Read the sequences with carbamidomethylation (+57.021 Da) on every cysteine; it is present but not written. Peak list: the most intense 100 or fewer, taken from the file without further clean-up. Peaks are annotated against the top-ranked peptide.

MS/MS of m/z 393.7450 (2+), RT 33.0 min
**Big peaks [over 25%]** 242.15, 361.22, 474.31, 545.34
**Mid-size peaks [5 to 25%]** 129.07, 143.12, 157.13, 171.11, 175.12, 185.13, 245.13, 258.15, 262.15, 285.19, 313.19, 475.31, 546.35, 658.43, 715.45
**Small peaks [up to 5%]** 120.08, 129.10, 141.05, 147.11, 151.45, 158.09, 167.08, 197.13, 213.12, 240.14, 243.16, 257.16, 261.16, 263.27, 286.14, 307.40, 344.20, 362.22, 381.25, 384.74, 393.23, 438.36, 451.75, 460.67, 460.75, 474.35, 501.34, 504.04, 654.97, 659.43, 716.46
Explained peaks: 129.07 = b2 | 143.12 = internal GL-CO | 157.13 = internal LA-CO | 158.09 = y1-NH3 | 171.11 = internal GL | 175.12 = y1 | 185.13 = internal LA | 242.15 = b3 | 243.16 = b3 iso1 | 245.13 = y2-NH3 | 262.15 = y2 | 285.19 = a4 | 313.19 = b4 | 344.20 = y3-NH3 | 361.22 = y3 | 362.22 = y3 iso1 | 384.74 = p-H2O²⁺ | 474.31 = y4 | 475.31 = y4 iso1 | 545.34 = y5 | 546.35 = y5 iso1 | 658.43 = y6 | 659.43 = y6 iso1 | 715.45 = y7 | 716.46 = y7 iso1
Rank 1: AGLALVSR, 0.99
Modifications: none
Elemental formula: C34H63N11O10
Monoisotopic mass: 785.4759 Da
Intensity explained: 84%
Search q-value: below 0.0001
Protein match: Fatty acid synthase (LOC113498344, A0A7E5W0P0)
Species: Trichoplusia ni
Neutral mass: 785.475 Da
Stretches of unproven order: none

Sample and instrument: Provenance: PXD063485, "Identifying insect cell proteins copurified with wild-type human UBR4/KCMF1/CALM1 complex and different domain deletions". Organism: Trichoplusia ni. The protease used was trypsin. The spectra come from Orbitrap Exploris 480, and fragmentation was by HCD.